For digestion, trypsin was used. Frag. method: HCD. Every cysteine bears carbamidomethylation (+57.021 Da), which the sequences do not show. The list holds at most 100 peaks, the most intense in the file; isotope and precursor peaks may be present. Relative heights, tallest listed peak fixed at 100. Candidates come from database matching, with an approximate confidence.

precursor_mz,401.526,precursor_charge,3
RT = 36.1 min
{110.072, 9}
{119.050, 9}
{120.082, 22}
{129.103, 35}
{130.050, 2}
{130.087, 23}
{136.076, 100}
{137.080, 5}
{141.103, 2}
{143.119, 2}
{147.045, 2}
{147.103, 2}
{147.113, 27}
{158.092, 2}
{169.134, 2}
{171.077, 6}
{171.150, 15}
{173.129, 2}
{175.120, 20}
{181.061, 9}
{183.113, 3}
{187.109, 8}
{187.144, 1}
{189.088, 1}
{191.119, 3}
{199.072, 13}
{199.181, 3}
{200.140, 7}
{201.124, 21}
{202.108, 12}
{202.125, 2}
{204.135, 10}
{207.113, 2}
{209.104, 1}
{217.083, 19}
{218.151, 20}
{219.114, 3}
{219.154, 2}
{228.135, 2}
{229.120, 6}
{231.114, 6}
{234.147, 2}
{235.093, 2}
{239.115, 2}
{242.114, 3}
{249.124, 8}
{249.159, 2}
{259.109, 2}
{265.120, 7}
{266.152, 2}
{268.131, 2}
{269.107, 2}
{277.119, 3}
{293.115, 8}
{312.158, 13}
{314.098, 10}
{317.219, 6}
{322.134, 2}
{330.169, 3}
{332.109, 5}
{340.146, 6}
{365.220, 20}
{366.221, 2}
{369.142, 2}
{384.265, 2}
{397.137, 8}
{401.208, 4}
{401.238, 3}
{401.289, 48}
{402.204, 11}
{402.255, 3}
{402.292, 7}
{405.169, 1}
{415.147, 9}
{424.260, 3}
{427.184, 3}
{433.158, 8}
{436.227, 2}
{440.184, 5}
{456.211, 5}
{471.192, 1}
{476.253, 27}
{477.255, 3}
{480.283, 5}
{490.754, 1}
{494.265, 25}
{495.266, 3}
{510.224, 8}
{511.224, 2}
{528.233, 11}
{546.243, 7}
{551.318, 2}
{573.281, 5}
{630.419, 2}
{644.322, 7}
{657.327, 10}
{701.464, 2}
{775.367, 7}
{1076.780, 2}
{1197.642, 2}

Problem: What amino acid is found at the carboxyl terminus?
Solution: Lysine, written K.

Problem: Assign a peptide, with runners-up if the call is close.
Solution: TDTDLYEFAK, 95%

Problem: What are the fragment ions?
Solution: 136.076 is imm. Y | 129.103 is y1-H2O | 147.113 is y1 | 476.253 is y4-H2O | 494.265 is y4 | 130.087 is y1-NH3 | 120.082 is imm. F | 201.124 is y2-NH3 | 365.220 is y3 | 218.151 is y2 | 217.083 is b2 | 199.072 is b2-H2O | 312.158 is TDL-H2O internal | 528.233 is b5-H2O | 314.098 is DTD-H2O internal | 657.327 is y5 | 415.147 is b4-H2O | 293.115 is YE internal | 433.158 is b4 | 249.124 is EF-CO internal | 546.243 is b5 | 265.120 is YE-CO internal | 200.140 is y2-H2O | 229.120 is DL internal | 137.080 is imm. Y iso1 | 332.109 is DTD internal | 440.184 is YEF internal | 495.266 is y4 iso1 | 219.114 is FA internal | 277.119 is EF internal | 183.113 is y3²⁺ | 330.169 is TDL internal | 191.119 is FA-CO internal | 477.255 is y4-H2O iso1 | 511.224 is YEFA internal | 366.221 is y3 iso1 | 219.154 is y2 iso1 | 202.125 is y2-NH3 iso1 | 259.109 is EF-H2O internal | 189.088 is a2